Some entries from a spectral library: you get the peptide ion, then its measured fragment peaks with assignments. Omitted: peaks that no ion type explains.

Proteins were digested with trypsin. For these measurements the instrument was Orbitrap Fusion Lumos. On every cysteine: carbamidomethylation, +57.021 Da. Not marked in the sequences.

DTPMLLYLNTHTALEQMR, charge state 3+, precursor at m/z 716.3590
110.071 186 immonium H
136.075 560 immonium Y
175.119 429 y1
189.087 403 a2
200.139 144 int(LN-28)
201.106 642 int(PM-28)
217.081 161 b2
228.134 108 int(LN)
229.099 664 int(PM)
249.160 257 int(LY-28)
277.154 148 int(LY)
296.125 161 b3-18
342.186 445 int(PML)
390.241 154 int(LLY)
434.215 138 y3
484.247 118 y8-18^2
600.797 114 y10^2
648.329 217 y11-18^2
648.821 114 y11-17^2
671.347 143 b6
676.343 164 y5
729.866 195 y12-18^2
730.360 203 y6-17
747.385 359 y6
786.403 126 y13-18^2
786.899 138 y13-17^2
795.401 438 y13^2
848.425 778 y7
908.463 129 y15-18^2
985.485 649 y8
1086.538 197 y9
1200.573 459 y10
1313.665 712 y11
1476.728 849 y12
1702.891 999 y14
Probability correct: 99%